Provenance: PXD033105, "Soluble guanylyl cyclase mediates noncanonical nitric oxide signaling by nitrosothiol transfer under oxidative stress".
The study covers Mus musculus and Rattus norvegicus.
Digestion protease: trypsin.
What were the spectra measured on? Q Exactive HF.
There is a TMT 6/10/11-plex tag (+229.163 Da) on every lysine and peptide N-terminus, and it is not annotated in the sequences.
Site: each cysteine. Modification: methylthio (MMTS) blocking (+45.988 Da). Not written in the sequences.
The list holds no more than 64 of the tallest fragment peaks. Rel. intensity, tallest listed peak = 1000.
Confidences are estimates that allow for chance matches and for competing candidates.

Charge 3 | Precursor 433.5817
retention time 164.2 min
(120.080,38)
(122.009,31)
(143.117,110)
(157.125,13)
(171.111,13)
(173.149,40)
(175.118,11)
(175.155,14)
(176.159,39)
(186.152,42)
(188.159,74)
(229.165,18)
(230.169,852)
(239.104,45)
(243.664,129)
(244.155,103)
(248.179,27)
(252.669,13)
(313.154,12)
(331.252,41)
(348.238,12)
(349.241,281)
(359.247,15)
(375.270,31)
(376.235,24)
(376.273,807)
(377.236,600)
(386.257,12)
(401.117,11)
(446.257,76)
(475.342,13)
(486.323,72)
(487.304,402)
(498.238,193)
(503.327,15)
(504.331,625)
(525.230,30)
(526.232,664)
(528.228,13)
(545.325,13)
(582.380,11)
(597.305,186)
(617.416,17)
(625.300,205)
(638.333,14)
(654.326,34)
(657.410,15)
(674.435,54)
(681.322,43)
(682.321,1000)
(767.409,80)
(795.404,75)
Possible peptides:
- FCVGLQK 99%
Modifications: only the fixed ones | Elemental formula: C53[13C]8H101N11[15N]2O13S2 | Theoretical neutral mass: 1297.7292 Da | Cleavages seen: 6 of 6 | Order not fixed by the main ion series: none
Peak identities:
m/z 376.273: y1
m/z 504.331: y2
m/z 252.669: y2²⁺
m/z 617.416: y3
m/z 674.435: y4
m/z 377.236: b1
m/z 526.232: b2
m/z 625.300: b3
m/z 682.321: b4
m/z 795.404: b5
m/z 359.247: y1-NH3
m/z 486.323: y2-H2O
m/z 487.304: y2-NH3
m/z 244.155: y2-NH3²⁺
m/z 657.410: y4-NH3
m/z 349.241: a1
m/z 498.238: a2
m/z 597.305: a3
m/z 654.326: a4
m/z 767.409: a5
m/z 143.117: internal GL-CO
m/z 171.111: internal GL
m/z 120.080: Imm-F
m/z 230.169: cleaved tag